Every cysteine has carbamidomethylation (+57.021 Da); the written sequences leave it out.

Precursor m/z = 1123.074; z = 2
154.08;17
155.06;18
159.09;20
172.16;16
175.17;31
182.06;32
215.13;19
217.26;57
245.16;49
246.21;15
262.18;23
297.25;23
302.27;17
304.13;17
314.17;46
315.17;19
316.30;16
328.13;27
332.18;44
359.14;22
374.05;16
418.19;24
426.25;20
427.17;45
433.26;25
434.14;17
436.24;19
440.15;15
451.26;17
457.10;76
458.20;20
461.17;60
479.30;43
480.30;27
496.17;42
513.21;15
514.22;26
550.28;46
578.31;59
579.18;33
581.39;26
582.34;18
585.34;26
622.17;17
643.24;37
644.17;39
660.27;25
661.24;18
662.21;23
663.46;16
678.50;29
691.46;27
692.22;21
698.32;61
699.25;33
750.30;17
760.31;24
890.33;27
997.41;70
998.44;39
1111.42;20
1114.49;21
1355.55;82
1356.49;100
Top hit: QAPFSFVLPFNPSDIQPNAR (99%)
Modifications: none
Intensity explained: 38%
Backbone bonds with an ion: 8 of 19
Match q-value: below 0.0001
Observed mass: 2244.133 Da
Ion assignments:
154.08;17 (?)
155.06;18 (?)
159.09;20 (?)
172.16;16 (a2)
175.17;31 (y1)
182.06;32 (b2-H2O)
215.13;19 (?)
217.26;57 (?)
245.16;49 (?)
246.21;15 (?)
262.18;23 (?)
297.25;23 (b3)
302.27;17 (?)
304.13;17 (?)
314.17;46 (?)
315.17;19 (?)
316.30;16 (?)
328.13;27 (?)
332.18;44 (?)
359.14;22 (?)
374.05;16 (?)
418.19;24 (?)
426.25;20 (b4-H2O)
427.17;45 (b4-NH3)
433.26;25 (?)
434.14;17 (?)
436.24;19 (?)
440.15;15 (y4-NH3)
451.26;17 (?)
457.10;76 (y4)
458.20;20 (y4 M+1)
461.17;60 (?)
479.30;43 (?)
480.30;27 (?)
496.17;42 (?)
513.21;15 (b5-H2O)
514.22;26 (b5-NH3)
550.28;46 (?)
578.31;59 (?)
579.18;33 (?)
581.39;26 (?)
582.34;18 (?)
585.34;26 (y5)
622.17;17 (?)
643.24;37 (?)
644.17;39 (?)
660.27;25 (b6-H2O)
661.24;18 (?)
662.21;23 (?)
663.46;16 (?)
678.50;29 (y12^2 or b6)
691.46;27 (?)
692.22;21 (?)
698.32;61 (y6)
699.25;33 (y6 M+1)
750.30;17 (?)
760.31;24 (b7-NH3)
890.33;27 (b8)
997.41;70 (y9)
998.44;39 (y9 M+1)
1111.42;20 (y10)
1114.49;21 (?)
1355.55;82 (y12)
1356.49;100 (?)

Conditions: Organism(s): Salmonella phage SPN3US. Recorded for this sample: material: cells; medium: M9CA medium with glucose. Proteins were cut into peptides with trypsin. Acquisition instrument: Orbitrap Fusion Lumos. Fragment masses are of low resolution, good to about 0.5 m/z.